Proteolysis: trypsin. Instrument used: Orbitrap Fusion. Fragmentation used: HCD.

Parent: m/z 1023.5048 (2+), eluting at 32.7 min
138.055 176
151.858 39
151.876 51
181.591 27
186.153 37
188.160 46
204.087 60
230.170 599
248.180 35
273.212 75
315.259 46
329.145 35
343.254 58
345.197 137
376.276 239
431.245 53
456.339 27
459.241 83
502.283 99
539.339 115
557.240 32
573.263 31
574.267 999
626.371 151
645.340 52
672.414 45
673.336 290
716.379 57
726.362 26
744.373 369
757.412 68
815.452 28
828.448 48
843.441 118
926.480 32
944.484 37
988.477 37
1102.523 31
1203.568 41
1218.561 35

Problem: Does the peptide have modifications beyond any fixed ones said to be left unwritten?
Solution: Yes. To be listed: a TMT 6/10/11-plex tag on the N-terminus, carbamidomethylation on C9 and a TMT 6/10/11-plex tag on K14.

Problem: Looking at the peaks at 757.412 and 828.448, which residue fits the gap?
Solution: Taking the difference yields 71.036, in agreement with alanine (A), residue mass 71.037.

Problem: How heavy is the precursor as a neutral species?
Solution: It comes to 2044.995 Da, via (m/z − 1.00728) × 2.

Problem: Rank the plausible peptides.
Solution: [TMT6plex]-DNDVAVTNC[Carbamidomethyl]AMSYK[TMT6plex] - 0.99

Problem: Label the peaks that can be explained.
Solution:
m/z 230.17: intact tag
m/z 329.15: NDV internal
m/z 345.20: b1
m/z 376.28: y1
m/z 431.25: a2
m/z 459.24: b2
m/z 539.34: y2
m/z 557.24: b3-17
m/z 574.27: b3
m/z 626.37: y3
m/z 645.34: a4
m/z 673.34: b4
m/z 716.38: a5
m/z 726.36: b5-18
m/z 744.37: b5
m/z 757.41: y4
m/z 828.45: y5
m/z 843.44: b6
m/z 926.48: b7-18
m/z 944.48: b7
m/z 988.48: y6
m/z 1102.52: y7
m/z 1203.57: y8
m/z 1218.56: b9

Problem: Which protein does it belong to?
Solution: Tenascin-R (Tnr, Q05546), residues 1280 to 1293.

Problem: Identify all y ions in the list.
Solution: y1, y2, y3, y4, y5, y6, y7 and y8.